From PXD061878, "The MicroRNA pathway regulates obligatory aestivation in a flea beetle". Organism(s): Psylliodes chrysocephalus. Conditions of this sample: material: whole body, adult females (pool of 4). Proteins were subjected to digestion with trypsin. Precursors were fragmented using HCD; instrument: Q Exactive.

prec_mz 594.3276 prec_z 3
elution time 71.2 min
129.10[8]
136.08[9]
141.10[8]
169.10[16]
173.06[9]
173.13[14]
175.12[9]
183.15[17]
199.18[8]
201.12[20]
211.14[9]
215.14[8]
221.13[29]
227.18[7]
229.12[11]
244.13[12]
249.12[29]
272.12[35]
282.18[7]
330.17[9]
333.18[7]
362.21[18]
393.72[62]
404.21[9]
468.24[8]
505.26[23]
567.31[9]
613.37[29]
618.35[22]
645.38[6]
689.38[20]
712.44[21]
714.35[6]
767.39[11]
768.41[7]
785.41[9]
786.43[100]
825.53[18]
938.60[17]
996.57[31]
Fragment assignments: 333.18 y(3) +GEK; 404.21 y(4) +A; 505.26 y(5) +T; 618.35 y(6) +I; 689.38 y(7) +A; 786.43 y(8) +P; 393.72 y(8) 2+; 996.57 y(10) +PL; 173.06 b(2) +DG; 272.12 b(3) +V; 785.41 b(8); 129.10 y(1)-H2O; 468.24 b(5)-H2O; 567.31 b(6)-H2O; 767.39 b(8)-H2O; 244.13 a(3); 141.10 int AP-CO; 169.10 int AP; 173.13 int TV-CO; 183.15 int PL-CO; 201.12 int TV; 211.14 int PL; 215.14 int LT; 229.12 int VE; 282.18 int APL; 330.17 int TVE
Best match: DGVLTVEAPLPAITAGEK
Certainty: 0.99
Monoisotopic mass: 1779.9618 Da
Precursor error: -0.5 ppm
Bond coverage: 9 of 17
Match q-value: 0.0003
Source protein: SHSP domain-containing protein (PSYICH_LOCUS2266, A0A9P0CE44)
Species: Psylliodes chrysocephalus
Measured neutral mass: 1779.961 Da